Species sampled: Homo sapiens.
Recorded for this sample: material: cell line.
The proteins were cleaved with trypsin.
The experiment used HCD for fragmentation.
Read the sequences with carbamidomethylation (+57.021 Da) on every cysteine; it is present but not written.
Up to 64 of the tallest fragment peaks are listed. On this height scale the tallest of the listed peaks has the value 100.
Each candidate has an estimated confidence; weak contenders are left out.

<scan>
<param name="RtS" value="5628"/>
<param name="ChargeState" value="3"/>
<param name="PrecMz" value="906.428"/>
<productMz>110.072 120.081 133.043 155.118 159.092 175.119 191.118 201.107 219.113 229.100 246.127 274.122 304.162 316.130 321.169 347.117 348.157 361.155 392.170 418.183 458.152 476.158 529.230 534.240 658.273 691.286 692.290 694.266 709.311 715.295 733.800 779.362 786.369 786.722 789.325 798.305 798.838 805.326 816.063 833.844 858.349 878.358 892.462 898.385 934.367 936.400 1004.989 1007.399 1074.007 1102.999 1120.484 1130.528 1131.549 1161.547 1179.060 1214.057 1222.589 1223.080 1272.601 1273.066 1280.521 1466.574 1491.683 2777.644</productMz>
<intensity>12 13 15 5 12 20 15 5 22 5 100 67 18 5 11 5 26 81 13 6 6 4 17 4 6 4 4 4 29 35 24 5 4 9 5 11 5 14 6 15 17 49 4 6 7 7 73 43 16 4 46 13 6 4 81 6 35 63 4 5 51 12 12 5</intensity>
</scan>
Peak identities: 175.12 = y1+ +R; 304.16 = y2+ +E; 691.29 = y5+ +EEE; 805.33 = y6+ +N; 934.37 = y7+ +E; 1491.68 = y12+; 1004.99 = y16++; 1130.53 = y19++ +GGH; 1179.06 = y20++ +P; 1222.59 = y21++ +S; 274.12 = b2+ +CL; 361.16 = b3+ +S; 709.31 = b7+; 779.36 = b14++; 892.46 = b16++ +LL; 1214.06 = y21-NH3++; 133.04 = a1+; 246.13 = a2+; 110.07 = Imm-H
First choice: CLSPGGHPTYRPAYLLENEEEER (99%)
Modifications: only the fixed ones | Explained intensity: 48% | Backbone bonds with an ion: 11 of 22 | Protein's organism: Homo sapiens | Neutral mass: 2716.262 Da | Order not fixed by the main ion series: C1-L2, G5-H7, P8-R11, P12-Y14